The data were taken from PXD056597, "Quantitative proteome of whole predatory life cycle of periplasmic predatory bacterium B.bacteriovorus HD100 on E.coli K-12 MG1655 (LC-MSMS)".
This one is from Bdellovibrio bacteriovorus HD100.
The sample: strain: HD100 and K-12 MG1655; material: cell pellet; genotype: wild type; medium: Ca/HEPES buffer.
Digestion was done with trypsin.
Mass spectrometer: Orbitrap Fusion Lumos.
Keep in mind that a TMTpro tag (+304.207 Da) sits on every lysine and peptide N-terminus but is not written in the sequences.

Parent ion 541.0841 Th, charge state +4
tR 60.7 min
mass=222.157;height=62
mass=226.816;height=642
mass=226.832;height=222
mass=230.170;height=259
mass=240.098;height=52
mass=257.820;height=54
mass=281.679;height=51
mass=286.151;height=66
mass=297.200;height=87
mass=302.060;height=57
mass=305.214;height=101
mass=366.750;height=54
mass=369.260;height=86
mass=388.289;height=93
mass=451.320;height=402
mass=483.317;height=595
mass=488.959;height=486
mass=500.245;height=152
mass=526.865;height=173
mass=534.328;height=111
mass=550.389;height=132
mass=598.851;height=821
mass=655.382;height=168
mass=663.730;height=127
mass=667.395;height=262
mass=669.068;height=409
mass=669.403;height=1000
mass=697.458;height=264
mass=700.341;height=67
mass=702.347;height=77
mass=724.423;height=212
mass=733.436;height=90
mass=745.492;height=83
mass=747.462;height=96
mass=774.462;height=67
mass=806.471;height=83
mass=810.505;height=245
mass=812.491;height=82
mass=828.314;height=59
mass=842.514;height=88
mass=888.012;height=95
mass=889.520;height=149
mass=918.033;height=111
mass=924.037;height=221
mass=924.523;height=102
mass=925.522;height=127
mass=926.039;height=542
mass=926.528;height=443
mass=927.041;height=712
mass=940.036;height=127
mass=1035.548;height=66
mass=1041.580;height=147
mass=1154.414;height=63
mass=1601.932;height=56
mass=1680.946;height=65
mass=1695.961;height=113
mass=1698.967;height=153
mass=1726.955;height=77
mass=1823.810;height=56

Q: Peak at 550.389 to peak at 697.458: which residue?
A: Observed difference: 147.069. Matching residue: phenylalanine (F). Residue mass: 147.068.

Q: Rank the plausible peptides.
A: KLDERVDFVK (prob. 99%)

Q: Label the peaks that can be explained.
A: 598.851 = y(7)^2; 483.317 = b(3)^2; 488.959 = b(7)^3; 451.320 = y(1); 697.458 = y(3); 724.423 = b(7)-NH3^2; 500.245 = int DERV; 550.389 = y(2); 534.328 = y(6)^2; 305.214 = cleaved tag; 369.260 = b(1)^2; 806.471 = b(8)^2; 812.491 = y(4)

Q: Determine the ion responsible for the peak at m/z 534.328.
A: The signal at m/z 534.328 is annotated y(6)^2: the last 6 residues (RVDFVK), charge 2+.

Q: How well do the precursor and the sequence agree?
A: The calculated m/z equals 541.0845; accordingly, the error equals -0.7 ppm.